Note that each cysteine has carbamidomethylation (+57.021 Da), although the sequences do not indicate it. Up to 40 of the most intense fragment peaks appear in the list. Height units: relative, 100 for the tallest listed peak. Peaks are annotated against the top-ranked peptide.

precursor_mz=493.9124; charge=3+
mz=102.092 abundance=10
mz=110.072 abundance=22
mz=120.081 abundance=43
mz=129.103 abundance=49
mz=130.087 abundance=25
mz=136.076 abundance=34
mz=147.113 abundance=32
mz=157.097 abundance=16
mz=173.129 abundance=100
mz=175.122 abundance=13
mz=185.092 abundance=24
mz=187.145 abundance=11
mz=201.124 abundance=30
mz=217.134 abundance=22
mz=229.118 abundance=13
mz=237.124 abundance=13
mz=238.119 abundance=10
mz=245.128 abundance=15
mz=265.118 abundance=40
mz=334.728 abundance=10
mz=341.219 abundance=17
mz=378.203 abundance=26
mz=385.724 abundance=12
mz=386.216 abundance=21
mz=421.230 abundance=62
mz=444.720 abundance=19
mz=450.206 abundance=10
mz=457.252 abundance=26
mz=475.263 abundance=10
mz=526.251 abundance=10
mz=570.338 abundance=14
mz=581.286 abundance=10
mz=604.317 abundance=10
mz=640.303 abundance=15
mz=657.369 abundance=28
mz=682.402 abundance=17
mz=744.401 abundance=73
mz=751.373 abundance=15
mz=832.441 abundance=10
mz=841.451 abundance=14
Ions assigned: 110.07: H immonium, 120.08: F immonium, 129.10: y1-H2O, 130.09: y1-NH3, 136.08: Y immonium, 147.11: y1, 173.13: a2, 201.12: b2, 237.12: y5-NH3 2+, 444.72: y8 2+, 526.25: y9 2+, 640.30: y11 2+, 751.37: y7
Top hit: SIVEYHFNTNGAK
Confidence: 0.99
Also possible: n/a
Modifications: none
Chemical formula: C66H98N18O21
Monoisotopic mass: 1478.7154 Da
Mass error: -0.0 ppm
Matched intensity: 43%
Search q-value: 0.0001
Protein match: Initiation factor eIF3 g subunit (EIF3g, D8LTT6)
Organism: Ectocarpus siliculosus
Observed mass: 1478.715 Da
Order not fixed by the main ion series: S1-I2, V3-E4, F7-A12
Likely also present: FPSSLAPNR (2+), giving 245.13: b2, 386.22: y3, 457.25: y4, 570.34: y5, 657.37: y6, 744.40: y7, 841.45: y8

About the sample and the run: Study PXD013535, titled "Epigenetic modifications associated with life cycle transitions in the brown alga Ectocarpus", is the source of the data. The sample analysed here came from Ectocarpus siliculosus. Sample details: strain: Ec32; material: histones from isolated nuclei; extract: acid-extracted histones, SDS-PAGE gel band, protease digest. Proteins were proteolysed with trypsin. These are HCD spectra acquired on Q Exactive HF-X.